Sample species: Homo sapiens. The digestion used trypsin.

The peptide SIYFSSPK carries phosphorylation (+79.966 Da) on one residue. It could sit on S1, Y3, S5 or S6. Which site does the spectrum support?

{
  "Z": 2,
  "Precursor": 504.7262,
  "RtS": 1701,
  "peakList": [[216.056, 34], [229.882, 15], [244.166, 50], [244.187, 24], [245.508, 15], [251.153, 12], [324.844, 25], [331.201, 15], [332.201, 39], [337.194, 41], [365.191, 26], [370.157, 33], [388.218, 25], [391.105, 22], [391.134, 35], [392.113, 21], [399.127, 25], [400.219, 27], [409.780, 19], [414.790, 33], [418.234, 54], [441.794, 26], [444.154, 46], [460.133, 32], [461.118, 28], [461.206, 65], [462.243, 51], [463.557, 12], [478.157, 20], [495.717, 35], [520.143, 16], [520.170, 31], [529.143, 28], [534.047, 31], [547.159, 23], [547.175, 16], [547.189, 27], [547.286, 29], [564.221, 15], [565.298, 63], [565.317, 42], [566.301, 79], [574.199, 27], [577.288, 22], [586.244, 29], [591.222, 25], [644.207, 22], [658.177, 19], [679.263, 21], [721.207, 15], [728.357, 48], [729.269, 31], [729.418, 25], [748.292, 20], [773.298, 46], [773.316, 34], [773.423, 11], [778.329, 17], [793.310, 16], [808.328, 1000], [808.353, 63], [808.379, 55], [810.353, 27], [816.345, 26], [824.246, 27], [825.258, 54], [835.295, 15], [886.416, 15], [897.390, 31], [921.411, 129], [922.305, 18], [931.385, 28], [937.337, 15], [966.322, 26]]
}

It is on Y3, making the peptide SIY[+79.9663]FSSPK. What is seen for y7++ at 461.206, y6 at 808.328 and y7 at 921.411 fits Y3 and does not fit S1. Agreement with y4 at 418.234, b3 at 444.154 and y5 at 565.298 is found for Y3 but not for S5. Agreement with y4 at 418.234, b3 at 444.154 and y5 at 565.298 is found for Y3 but not for S6.

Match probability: 99%
Matched peaks: y2 (244.166), y3 (331.201), Y[+79.9663]F internal (391.105), y4-H2O (400.219), y4 (418.234), b3 (444.154), y7++ (461.206), precursor-H2O++ (495.717), y5-H2O (547.286), y5 (565.298), b4 (591.222), y6 (808.328), y7 (921.411)